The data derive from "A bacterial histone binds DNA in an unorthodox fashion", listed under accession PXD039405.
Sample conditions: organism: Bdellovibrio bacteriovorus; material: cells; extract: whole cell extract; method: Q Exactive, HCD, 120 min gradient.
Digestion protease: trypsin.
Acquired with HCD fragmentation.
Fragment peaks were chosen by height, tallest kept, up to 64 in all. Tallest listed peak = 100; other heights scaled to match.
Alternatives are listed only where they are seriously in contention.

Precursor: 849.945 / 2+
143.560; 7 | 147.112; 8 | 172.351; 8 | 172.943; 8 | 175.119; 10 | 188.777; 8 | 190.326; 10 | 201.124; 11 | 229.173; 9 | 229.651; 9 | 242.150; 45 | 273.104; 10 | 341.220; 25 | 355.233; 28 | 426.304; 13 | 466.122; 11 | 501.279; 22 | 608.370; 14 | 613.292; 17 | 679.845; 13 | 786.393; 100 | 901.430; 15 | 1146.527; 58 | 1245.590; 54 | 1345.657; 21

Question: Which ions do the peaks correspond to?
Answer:
175.119: y1 +R
501.279: y4 +PQT
786.393: y7 +GPM
1146.527: y11
1245.590: y12 +V
242.150: b3 +GAI
355.233: b4 +L

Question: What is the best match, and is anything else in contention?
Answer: GAILVVSSADGPMPQTR (confidence 99%)

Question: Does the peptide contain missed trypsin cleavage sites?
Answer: The peptide contains none.

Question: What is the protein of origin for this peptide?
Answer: Elongation factor Tu (tuf, Q6MJ00, Bdellovibrio bacteriovorus), residues 101 to 117.

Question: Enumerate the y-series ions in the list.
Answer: y1, y4, y7, y11 and y12.

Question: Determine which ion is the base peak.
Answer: What appears at m/z 786.393 is y7, namely the last 7 residues (GPMPQTR), charge 1+.